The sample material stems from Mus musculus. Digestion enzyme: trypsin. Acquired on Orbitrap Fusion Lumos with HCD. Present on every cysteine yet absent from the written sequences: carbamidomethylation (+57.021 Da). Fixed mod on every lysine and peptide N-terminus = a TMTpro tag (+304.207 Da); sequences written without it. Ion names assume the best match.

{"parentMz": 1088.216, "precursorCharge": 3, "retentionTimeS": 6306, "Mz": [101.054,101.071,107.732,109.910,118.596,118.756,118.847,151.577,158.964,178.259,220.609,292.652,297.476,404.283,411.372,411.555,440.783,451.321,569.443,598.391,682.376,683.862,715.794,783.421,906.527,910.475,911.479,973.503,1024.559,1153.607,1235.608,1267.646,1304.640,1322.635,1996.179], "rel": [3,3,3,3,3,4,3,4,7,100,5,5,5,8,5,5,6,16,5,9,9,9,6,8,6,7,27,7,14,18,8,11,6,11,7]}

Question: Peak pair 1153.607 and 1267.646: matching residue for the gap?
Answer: For a gap of 114.039, the match is asparagine (N), with residue mass 114.043.

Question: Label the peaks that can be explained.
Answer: imm(Q) at 101.071, b1 at 404.283, y1 at 451.321, y2 at 598.391, b3 at 682.376, b4 at 783.421, b5 at 911.479, y5 at 973.503, b6 at 1024.559, b7 at 1153.607, y7 at 1235.608, b8 at 1267.646, y8-H2O at 1304.640, y8 at 1322.635

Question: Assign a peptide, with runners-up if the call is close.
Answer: VYDTQLENVEAFGGLSDFCNTFK
How sure: 0.99

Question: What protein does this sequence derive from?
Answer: Dysferlin (Dysf, Q9ESD7), residues 1514 to 1536.

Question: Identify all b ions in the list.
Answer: b1, b3, b4, b5, b6, b7 and b8.